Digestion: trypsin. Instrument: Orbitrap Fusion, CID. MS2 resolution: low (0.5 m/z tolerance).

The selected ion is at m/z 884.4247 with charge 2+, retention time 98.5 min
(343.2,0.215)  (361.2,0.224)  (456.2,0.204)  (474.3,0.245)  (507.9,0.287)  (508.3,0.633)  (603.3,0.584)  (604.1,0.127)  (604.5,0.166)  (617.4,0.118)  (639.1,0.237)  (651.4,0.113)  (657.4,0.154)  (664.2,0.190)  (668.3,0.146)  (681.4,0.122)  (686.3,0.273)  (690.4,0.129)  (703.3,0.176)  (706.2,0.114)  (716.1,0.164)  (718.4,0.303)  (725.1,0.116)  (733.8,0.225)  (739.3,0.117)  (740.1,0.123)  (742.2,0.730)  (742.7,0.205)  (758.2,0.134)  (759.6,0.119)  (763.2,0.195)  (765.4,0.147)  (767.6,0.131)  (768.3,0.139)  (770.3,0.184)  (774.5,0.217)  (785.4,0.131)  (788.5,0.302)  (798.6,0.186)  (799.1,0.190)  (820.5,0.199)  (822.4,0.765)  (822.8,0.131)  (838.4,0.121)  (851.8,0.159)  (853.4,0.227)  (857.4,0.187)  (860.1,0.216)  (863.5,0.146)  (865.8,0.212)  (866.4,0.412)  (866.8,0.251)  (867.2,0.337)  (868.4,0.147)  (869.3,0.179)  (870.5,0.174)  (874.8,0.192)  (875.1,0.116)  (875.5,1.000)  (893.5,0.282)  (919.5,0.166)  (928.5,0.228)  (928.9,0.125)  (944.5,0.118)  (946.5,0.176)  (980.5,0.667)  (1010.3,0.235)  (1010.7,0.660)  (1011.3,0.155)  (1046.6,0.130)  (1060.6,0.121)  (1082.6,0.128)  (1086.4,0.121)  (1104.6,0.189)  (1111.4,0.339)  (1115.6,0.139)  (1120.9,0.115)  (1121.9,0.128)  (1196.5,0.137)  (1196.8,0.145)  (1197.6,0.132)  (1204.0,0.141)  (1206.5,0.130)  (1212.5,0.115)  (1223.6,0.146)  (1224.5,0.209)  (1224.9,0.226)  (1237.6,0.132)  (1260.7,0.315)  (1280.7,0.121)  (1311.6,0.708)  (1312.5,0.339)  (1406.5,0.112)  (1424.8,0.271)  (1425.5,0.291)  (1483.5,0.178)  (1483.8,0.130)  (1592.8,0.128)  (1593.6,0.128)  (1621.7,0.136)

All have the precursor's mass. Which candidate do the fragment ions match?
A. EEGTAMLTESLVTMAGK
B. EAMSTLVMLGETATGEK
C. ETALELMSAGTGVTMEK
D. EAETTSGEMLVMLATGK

ETALELMSAGTGVTMEK, choice C. Matched b and y ions: 2 for A, 2 for B, 16 for C and 1 for D.

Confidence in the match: high
Marked peaks: 822.4 -> y8, 980.5 -> y10, 508.3 -> y4, 1111.4 -> y11, 1260.7 -> b13, 788.5 -> b7, 893.5 -> y9, 928.5 -> b9-H2O, 1224.5 -> y12, 1104.6 -> b11, 857.4 -> b8-H2O, 946.5 -> b9, 657.4 -> b6, 765.4 -> y7